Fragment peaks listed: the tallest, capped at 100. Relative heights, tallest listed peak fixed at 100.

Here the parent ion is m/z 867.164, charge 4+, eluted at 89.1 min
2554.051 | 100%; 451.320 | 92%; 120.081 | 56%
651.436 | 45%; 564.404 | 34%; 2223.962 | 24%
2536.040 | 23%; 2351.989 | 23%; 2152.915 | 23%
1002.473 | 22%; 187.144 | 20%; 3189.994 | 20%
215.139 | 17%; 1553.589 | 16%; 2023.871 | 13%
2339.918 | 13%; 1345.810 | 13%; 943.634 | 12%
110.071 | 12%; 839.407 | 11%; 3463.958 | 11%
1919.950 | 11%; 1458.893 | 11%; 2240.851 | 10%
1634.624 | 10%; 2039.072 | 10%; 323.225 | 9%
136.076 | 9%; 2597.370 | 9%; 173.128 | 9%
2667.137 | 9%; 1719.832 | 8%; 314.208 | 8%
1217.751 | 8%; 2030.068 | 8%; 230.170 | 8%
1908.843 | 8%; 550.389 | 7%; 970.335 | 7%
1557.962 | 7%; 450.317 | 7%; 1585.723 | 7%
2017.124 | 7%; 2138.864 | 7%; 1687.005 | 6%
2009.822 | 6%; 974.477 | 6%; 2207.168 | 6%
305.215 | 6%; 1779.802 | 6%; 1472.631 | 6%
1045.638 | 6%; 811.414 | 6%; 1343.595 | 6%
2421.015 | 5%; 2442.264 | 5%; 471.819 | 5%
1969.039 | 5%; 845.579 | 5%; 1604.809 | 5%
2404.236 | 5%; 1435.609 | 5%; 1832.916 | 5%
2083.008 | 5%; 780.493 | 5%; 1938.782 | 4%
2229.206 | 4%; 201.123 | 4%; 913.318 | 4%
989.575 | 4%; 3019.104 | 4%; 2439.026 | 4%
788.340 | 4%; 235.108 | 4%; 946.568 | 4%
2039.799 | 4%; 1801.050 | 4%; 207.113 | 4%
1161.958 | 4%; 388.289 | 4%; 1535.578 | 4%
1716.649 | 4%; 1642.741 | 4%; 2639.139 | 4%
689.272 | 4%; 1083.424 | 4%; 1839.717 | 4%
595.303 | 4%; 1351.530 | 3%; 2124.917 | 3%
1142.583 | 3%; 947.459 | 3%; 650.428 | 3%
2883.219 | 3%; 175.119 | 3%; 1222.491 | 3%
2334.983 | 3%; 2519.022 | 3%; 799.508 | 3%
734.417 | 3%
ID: TLVLDC(+57.02)HYPEDEIGHEDEAESDIFSIK(+304.21)
Confidence: secure, 99%
Close rivals: none close
Molecular formula: C145[13C]7H230N34[15N]2O54S; Matched intensity: 45%; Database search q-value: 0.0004; Source protein: Complement component 1 Q subcomponent-binding protein, mitochondrial (C1qbp, O35796); Residues: 178-204; Protein's organism: Rattus norvegicus; Precursor neutral mass: 3464.627 Da; Residues whose order the peaks leave open: T1-L2, L4-H7, P9-D11, E20-F24
Fragment assignments:
451.320: y1+
564.404: y2+
651.436: y3+
215.139: b2+
314.208: b3+
839.407: b7+
1002.473: b8+
1343.595: b11+
1472.631: b12+
1585.723: b13+
1642.741: b14+
1779.802: b15+
1908.843: b16+
2023.871: b17+
2152.915: b18+
2223.962: b19+
780.493: y4-H2O+
2334.983: b20-H2O+
187.144: a2+
811.414: a7+
974.477: a8+
2124.917: a18+
173.128: internal SI-CO
201.123: internal SI
207.113: internal FS-CO
235.108: internal FS
110.071: imm. H
120.081: imm. F
136.076: imm. Y
305.215: whole tag

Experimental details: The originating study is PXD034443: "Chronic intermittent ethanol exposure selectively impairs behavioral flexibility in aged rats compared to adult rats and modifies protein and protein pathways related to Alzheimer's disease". The sample analysed here came from Rattus norvegicus. Experimental condition: material: hippocampus; time: young adult (8 weeks old at start); tmt mix: ethanol gavage and water gavage rats; fraction: 8. Proteolysis: trypsin. Spectra from Q Exactive HF.